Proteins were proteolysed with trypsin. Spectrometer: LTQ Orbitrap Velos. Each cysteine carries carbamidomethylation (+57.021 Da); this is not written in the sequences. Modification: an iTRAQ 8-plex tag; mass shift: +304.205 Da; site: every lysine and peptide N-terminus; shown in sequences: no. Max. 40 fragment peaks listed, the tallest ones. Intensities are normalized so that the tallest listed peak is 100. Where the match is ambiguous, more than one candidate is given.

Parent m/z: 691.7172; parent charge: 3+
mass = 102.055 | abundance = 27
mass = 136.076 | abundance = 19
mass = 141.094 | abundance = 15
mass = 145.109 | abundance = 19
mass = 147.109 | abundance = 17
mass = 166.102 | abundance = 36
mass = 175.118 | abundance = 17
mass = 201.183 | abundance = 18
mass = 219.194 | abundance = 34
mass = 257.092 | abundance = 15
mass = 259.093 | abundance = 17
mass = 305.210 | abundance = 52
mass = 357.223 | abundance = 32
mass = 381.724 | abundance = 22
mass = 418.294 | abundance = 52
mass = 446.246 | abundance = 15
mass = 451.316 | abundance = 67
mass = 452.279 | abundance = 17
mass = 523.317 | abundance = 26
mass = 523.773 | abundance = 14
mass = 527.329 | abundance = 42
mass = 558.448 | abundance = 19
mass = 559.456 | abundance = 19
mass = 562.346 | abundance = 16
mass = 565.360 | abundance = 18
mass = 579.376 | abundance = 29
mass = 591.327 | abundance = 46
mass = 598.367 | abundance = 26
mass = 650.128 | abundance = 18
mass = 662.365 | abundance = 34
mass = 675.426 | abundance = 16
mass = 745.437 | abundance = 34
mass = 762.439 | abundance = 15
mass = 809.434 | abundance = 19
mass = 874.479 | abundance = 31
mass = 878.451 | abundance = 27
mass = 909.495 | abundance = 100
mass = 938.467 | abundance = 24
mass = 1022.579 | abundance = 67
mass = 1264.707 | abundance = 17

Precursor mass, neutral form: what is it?
2072.130 Da, from (m/z − 1.00728) × 3.

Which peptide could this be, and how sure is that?
IFNTELLEFAGIVM[Oxidation]R (99%)

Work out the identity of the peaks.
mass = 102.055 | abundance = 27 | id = immonium E
mass = 136.076 | abundance = 19 | id = unknown
mass = 141.094 | abundance = 15 | id = unknown
mass = 145.109 | abundance = 19 | id = unknown
mass = 147.109 | abundance = 17 | id = unknown
mass = 166.102 | abundance = 36 | id = unknown
mass = 175.118 | abundance = 17 | id = y1
mass = 201.183 | abundance = 18 | id = unknown
mass = 219.194 | abundance = 34 | id = unknown
mass = 257.092 | abundance = 15 | id = unknown
mass = 259.093 | abundance = 17 | id = unknown
mass = 305.210 | abundance = 52 | id = tag ion
mass = 357.223 | abundance = 32 | id = y3-64
mass = 381.724 | abundance = 22 | id = unknown
mass = 418.294 | abundance = 52 | id = b1
mass = 446.246 | abundance = 15 | id = unknown
mass = 451.316 | abundance = 67 | id = unknown
mass = 452.279 | abundance = 17 | id = unknown
mass = 523.317 | abundance = 26 | id = unknown
mass = 523.773 | abundance = 14 | id = unknown
mass = 527.329 | abundance = 42 | id = y5-64
mass = 558.448 | abundance = 19 | id = unknown
mass = 559.456 | abundance = 19 | id = unknown
mass = 562.346 | abundance = 16 | id = unknown
mass = 565.360 | abundance = 18 | id = b2
mass = 579.376 | abundance = 29 | id = unknown
mass = 591.327 | abundance = 46 | id = y5
mass = 598.367 | abundance = 26 | id = y6-64
mass = 650.128 | abundance = 18 | id = unknown
mass = 662.365 | abundance = 34 | id = y6
mass = 675.426 | abundance = 16 | id = unknown
mass = 745.437 | abundance = 34 | id = y7-64
mass = 762.439 | abundance = 15 | id = b4-18
mass = 809.434 | abundance = 19 | id = y7
mass = 874.479 | abundance = 31 | id = y8-64
mass = 878.451 | abundance = 27 | id = unknown
mass = 909.495 | abundance = 100 | id = b5
mass = 938.467 | abundance = 24 | id = y8
mass = 1022.579 | abundance = 67 | id = b6
mass = 1264.707 | abundance = 17 | id = b8

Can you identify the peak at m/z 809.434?
The peak at m/z 809.434 is the ion y7, which here means the last 7 residues (FAGIVMR), charge 1+.

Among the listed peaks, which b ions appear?
b1, b2, b5, b6 and b8.